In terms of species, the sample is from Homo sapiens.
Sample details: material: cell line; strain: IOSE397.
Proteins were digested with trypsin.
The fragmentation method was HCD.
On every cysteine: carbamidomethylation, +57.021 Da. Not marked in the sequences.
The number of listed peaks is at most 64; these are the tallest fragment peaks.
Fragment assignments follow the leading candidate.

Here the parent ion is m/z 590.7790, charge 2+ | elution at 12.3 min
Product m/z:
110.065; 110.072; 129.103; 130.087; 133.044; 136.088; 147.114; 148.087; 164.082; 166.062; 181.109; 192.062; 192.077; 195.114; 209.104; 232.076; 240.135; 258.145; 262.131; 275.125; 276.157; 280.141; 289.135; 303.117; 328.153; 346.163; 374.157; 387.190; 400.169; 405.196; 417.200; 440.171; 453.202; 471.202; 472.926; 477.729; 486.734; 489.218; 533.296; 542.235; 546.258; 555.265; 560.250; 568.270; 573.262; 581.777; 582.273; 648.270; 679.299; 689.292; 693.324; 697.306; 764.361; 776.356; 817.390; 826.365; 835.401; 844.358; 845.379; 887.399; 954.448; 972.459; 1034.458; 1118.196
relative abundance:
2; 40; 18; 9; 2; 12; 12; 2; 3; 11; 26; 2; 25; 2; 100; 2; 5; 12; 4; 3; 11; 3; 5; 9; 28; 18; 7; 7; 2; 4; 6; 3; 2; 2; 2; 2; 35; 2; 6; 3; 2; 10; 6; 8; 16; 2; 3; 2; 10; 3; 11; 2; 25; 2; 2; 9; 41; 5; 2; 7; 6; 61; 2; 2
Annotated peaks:
m/z 147.11: y1+
m/z 276.16: y2+
m/z 405.20: y3+
m/z 533.30: y4+
m/z 693.32: y5+
m/z 764.36: y6+
m/z 835.40: y7+
m/z 972.46: y8+
m/z 486.73: y8++
m/z 555.27: y9++
m/z 209.10: b2+
m/z 346.16: b3+
m/z 417.20: b4+
m/z 648.27: b6+
m/z 776.36: b7+
m/z 453.20: b8++
m/z 1034.46: b9+
m/z 129.10: y1-H2O+
m/z 130.09: y1-NH3+
m/z 258.15: y2-H2O+
m/z 387.19: y3-H2O+
m/z 817.39: y7-H2O+
m/z 954.45: y8-H2O+
m/z 477.73: y8-H2O++
m/z 546.26: y9-H2O++
m/z 328.15: b3-H2O+
m/z 887.40: b8-H2O+
m/z 181.11: a2+
m/z 581.78: prec-H2O++
m/z 582.27: prec-NH3++
m/z 232.08: internal AC
m/z 275.13: internal HH
m/z 280.14: internal HAA
m/z 289.14: internal CK
m/z 440.17: internal HAAC
m/z 489.22: internal ACKE
m/z 110.07: imm H
m/z 133.04: imm C(cam)
Peptide call: AHHAACKEEK
ID confidence: strong
Modifications: only the fixed ones
Chemical formula: C48H77N17O16S
Theoretical neutral mass: 1179.5455 Da
Error: -1.7 ppm
Intensity explained: 77%
Backbone bonds with an ion: 9 of 9
Neutral mass: 1179.543 Da